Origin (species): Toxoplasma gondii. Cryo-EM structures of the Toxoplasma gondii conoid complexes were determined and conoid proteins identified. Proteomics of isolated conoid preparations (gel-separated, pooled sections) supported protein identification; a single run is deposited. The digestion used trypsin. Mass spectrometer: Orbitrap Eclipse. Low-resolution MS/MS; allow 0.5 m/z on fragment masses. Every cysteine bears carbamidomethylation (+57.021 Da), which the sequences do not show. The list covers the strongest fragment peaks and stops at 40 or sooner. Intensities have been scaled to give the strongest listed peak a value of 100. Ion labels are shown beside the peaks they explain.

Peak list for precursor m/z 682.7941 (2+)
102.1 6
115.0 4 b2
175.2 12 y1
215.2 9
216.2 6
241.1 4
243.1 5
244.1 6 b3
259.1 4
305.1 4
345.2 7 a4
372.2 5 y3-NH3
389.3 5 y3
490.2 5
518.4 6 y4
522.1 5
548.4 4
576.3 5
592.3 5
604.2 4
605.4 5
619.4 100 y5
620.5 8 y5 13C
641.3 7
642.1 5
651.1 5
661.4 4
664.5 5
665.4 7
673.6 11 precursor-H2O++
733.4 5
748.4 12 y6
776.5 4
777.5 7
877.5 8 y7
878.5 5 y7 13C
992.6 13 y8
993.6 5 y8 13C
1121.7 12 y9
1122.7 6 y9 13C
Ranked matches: {"GGEEDEETETLR": "very strong, 99%"}
Elemental formula: C53H85N15O27
Monoisotopic mass: 1363.5739 Da
Explained intensity: 66%
From protein: CRAL/TRIO domain-containing protein (TGME49_297180, S8FEB8)
Position in protein: 645-656
Species: Toxoplasma gondii
Order taken from the database: T10-L11